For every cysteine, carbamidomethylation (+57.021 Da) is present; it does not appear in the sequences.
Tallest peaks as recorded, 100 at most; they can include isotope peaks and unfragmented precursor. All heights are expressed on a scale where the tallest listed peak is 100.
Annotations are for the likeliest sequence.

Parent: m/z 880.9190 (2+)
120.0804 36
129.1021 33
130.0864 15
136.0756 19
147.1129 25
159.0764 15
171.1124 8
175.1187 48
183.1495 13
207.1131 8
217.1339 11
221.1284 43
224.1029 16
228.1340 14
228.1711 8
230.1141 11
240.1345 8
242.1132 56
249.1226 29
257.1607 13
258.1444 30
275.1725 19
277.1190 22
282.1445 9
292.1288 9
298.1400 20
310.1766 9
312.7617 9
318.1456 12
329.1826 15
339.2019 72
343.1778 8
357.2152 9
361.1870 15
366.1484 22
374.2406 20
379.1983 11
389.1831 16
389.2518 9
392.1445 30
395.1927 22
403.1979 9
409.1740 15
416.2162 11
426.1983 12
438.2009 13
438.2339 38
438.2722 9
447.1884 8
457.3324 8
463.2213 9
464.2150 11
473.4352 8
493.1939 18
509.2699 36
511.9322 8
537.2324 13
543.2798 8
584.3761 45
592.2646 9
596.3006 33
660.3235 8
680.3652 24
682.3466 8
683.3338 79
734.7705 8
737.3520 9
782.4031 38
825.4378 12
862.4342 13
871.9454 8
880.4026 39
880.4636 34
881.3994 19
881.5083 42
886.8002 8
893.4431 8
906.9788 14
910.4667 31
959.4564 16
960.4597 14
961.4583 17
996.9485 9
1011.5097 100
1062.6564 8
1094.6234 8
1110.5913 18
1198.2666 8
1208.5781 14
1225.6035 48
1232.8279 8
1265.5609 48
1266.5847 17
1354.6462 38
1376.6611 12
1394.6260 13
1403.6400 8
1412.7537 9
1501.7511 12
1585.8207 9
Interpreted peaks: 120.08 = imm F; 129.10 = y1-18; 130.09 = y1-17; 136.08 = imm Y; 147.11 = y1; 159.08 = b2; 242.11 = b3-18; 257.16 = y2-18; 258.14 = y2-17; 275.17 = y2; 329.18 = int(VTQ); 389.18 = b4-18; 392.14 = int(FED); 409.17 = int(SSAY); 416.22 = int(TQVS); 438.23 = y3; 493.19 = int(TFED); 509.27 = y4; 596.30 = y5; 683.33 = y6; 782.40 = y7; 893.44 = y8-17; 910.47 = y8; 1011.51 = y9; 1208.58 = y11-17; 1225.60 = y11; 1354.65 = y12
Top hit: ASTFEDVTQVSSAYQK
Confidence in the match: 0.99
Elemental formula: C76H117N19O29
Precursor mass error: -1.7 ppm
Intensity explained: 42%
Cleavages seen: 12 of 15
From protein: Src substrate cortactin (CTTN, Q14247)
Residues: 321-336
Taxon: Homo sapiens

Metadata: The sample under study is from Homo sapiens. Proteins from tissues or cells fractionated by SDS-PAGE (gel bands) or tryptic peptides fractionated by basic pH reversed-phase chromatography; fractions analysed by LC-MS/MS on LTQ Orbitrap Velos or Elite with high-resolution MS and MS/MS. Experimental condition: clinical group: histologically normal; time: adult; material: platelets; extract: SDS-PAGE gel protein fractionation; method: gel fractionation, LTQ Orbitrap Elite; fraction: 08. The fragments were produced by HCD.